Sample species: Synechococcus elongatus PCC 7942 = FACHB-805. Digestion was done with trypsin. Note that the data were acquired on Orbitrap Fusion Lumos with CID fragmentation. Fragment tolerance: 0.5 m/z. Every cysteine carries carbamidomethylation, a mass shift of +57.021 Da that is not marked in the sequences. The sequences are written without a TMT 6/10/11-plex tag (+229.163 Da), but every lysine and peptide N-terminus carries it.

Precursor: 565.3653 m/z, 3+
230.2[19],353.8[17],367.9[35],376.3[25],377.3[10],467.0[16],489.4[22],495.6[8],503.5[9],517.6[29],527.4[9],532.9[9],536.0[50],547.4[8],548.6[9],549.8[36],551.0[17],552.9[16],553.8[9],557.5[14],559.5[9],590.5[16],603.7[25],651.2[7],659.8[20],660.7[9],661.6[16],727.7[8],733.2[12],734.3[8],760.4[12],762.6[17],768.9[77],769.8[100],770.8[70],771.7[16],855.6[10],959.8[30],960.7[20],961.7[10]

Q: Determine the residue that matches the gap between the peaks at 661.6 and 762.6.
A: Between the peaks lies a gap of 101.0, matching threonine (T), for which the residue mass is 101.0.

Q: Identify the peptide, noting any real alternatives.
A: {"FKPTTATLK": 0.99}

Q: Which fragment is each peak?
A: b2^2+ = 367.9 | y1 = 376.3 | b4^2+ = 467.0 | y2 = 489.4 | b5^2+ = 517.6 | b6^2+ = 552.9 | prec-H2O^3+ = 559.5 | y3 = 590.5 | b7^2+ = 603.7 | y8^2+ or b8^2+ = 659.8 | y4 = 661.6 | y5 = 762.6

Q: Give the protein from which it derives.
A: Flavoprotein (Synpcc7942_1810, Q31M79), residues 387 to 395 (other genes whose proteins hold it: 1).

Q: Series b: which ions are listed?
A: b2, b4, b5, b6 and b7.

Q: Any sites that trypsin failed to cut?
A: Missed sites: 0.

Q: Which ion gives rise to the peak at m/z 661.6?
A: Ion y4 is the peak at m/z 661.6: the last 4 residues (ATLK), charge 1+.